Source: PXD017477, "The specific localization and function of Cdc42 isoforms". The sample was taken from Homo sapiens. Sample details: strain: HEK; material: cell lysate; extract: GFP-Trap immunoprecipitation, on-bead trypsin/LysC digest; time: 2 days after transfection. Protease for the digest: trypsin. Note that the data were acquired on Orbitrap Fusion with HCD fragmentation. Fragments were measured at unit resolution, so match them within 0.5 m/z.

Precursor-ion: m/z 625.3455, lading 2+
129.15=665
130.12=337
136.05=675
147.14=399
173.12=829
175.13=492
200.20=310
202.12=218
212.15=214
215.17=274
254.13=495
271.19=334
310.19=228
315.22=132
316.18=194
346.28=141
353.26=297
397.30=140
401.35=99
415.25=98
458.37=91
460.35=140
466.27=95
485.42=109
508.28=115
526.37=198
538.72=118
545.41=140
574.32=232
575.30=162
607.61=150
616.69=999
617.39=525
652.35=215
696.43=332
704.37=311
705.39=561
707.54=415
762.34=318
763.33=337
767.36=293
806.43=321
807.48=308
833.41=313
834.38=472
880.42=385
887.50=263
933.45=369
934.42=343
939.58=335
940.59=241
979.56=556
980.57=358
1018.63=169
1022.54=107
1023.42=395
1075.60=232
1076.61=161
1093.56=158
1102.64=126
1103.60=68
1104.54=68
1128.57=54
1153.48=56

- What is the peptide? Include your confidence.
  1. NRVLAGLYMGR: high

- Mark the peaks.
  y1: 175.13
y6: 696.43
y7: 767.36
y8: 880.42
y9: 979.56
b2: 271.19
b8: 887.50
b9: 1018.63
b10: 1075.60
y2-NH3: 215.17
y4-H2O: 508.28
b2-NH3: 254.13
b3-NH3: 353.26
b4-NH3: 466.27
y4 or a5: 526.37
precursor-H2O^2: 616.69
imm. Y: 136.05
y9 M+1: 980.57
b10 M+1: 1076.61

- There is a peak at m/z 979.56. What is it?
  m/z 979.56: y9, the last 9 residues (VLAGLYMGR), charge 1+.